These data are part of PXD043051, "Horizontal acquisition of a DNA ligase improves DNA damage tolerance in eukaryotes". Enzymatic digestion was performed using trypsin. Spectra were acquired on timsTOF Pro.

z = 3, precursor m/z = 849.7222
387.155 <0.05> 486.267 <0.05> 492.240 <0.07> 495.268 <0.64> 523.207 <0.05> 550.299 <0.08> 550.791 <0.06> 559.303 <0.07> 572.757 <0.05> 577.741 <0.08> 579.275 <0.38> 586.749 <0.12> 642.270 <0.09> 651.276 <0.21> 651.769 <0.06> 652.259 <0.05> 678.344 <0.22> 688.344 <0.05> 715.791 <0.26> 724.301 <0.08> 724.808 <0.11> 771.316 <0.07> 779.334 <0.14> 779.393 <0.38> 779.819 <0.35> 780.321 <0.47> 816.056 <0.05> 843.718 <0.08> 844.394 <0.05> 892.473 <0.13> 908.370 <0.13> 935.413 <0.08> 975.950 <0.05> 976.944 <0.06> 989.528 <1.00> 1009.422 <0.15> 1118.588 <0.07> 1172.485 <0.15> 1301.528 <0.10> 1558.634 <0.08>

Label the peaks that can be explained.
492.24 y4, 579.28 y5, 678.34 y6, 779.39 y7, 892.47 y8, 989.53 y9, 495.27 y9(2+), 559.30 y10(2+), 688.34 y12(2+), 779.33 b6, 908.37 b7, 1009.42 b8, 1172.49 b9, 586.75 b9(2+), 1301.53 b10, 651.28 b10(2+), 715.79 b11(2+), 1558.63 b12, 779.82 b12(2+), 935.41 b15(2+), 486.27 y9-H2O(2+), 577.74 b9-H2O(2+), 642.27 b10-H2O(2+), 975.95 b16-H2O(2+), 843.72 p-H2O(3+), 387.16 internal EEQ, 523.21 internal ETYE, 780.32 b12(2+)+i

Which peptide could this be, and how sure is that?
TDRENYETYEEQPLTVSSTER [0.99]

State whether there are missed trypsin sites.
Missed cleavage count: 1; located after R3.

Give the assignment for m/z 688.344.
m/z 688.344, ion y12(2+), the last 12 residues (EEQPLTVSSTER), charge 2+.